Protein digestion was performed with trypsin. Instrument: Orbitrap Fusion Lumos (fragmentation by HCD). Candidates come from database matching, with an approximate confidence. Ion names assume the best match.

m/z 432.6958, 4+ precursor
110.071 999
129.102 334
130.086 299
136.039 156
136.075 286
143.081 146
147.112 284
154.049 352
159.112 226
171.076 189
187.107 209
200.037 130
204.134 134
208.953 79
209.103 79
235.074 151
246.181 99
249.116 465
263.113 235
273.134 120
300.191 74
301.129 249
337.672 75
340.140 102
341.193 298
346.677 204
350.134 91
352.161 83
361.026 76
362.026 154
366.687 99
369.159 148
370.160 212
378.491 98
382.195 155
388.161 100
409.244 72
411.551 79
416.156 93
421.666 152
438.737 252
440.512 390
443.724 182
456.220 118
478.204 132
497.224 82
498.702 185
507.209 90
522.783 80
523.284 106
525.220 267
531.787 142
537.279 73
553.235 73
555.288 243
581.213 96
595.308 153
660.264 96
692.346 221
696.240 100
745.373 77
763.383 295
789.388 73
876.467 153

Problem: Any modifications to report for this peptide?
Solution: None to report.

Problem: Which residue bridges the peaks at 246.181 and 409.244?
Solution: With a residue mass of 163.063, tyrosine (Y) matches the gap of 163.063.

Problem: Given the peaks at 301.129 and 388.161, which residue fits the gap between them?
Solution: The gap equals 87.032 and corresponds to serine (S), which has a residue mass of 87.032.

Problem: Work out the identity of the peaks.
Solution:
y1+ +K 147.112
y2+ +V 246.181
y3+ +Y 409.244
y5+ +AD 595.308
y6++ +H 366.687
y7+ +G 789.388
y8++ +P 443.724
b2+ +HY 301.129
b3+ +S 388.161
b4+ +H 525.220
b4++ 263.113
b6++ +VD 370.160
b7++ +C 421.666
b9++ +PG 498.702
b10+++ +H 378.491
b12++ +AD 660.264
b12+++ 440.512
y1-H2O+ 129.102
y1-NH3+ 130.086
b4-H2O+ 507.209
a2+ 273.134
a4+ 497.224
int(HA) 209.103
int(ADY) 350.134
int(HVD) 352.161
int(PGHAD) 478.204
immonium H 110.071
immonium Y 136.075

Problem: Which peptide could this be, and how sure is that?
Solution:
1) HYSHVDCPGHADYVK [99%]

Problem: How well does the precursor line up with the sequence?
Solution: Calc. m/z 432.6953, error +1.1 ppm.

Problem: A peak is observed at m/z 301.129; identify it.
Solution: The signal at m/z 301.129 is annotated b2+: the first 2 residues (HY), charge 1+.